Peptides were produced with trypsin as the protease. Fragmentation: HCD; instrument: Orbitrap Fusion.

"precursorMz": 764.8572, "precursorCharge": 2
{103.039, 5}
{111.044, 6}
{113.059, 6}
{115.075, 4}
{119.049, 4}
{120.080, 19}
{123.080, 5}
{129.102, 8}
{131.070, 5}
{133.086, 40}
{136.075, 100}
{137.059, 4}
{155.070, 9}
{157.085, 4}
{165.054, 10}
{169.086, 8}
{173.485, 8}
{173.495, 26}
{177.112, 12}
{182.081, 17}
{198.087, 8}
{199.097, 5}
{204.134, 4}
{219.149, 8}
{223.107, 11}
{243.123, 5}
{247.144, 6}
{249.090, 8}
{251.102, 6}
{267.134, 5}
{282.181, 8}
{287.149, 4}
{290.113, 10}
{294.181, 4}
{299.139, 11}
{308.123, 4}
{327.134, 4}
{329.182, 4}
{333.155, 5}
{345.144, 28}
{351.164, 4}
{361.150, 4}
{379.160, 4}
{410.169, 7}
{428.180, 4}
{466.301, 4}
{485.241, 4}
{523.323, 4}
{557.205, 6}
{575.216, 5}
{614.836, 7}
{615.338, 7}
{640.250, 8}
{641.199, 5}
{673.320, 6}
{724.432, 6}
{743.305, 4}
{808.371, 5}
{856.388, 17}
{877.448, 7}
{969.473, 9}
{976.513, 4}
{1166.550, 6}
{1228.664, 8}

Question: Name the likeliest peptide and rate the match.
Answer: YYTM(ox)PALLAGSYY, probability 99%

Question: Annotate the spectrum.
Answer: 182.081 is y1; 345.144 is y2; 673.320 is y6; 327.134 is b2; 428.180 is b3; 575.216 is b4; 743.305 is b6; 856.388 is b7; 969.473 is b8; 410.169 is b3-H2O; 557.205 is b4-H2O; 976.513 is b9-CH4SO; 1166.550 is b11-H2O; 299.139 is a2; 282.181 is int(PAL); 290.113 is int(GSY-H2O); 308.123 is int(GSY); 329.182 is int(LAGS); 379.160 is int(AGSY); 466.301 is int(PALLA); 523.323 is int(PALLAG); 136.075 is Y immonium

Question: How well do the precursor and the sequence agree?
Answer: Compared with the calculated m/z (764.8551), the error amounts to +2.8 ppm.

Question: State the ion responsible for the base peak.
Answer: That's Y immonium at m/z 136.075, in other words the immonium ion of tyrosine.

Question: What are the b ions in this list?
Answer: b2, b3, b4, b6, b7 and b8.

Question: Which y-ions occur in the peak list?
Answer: y1, y2 and y6.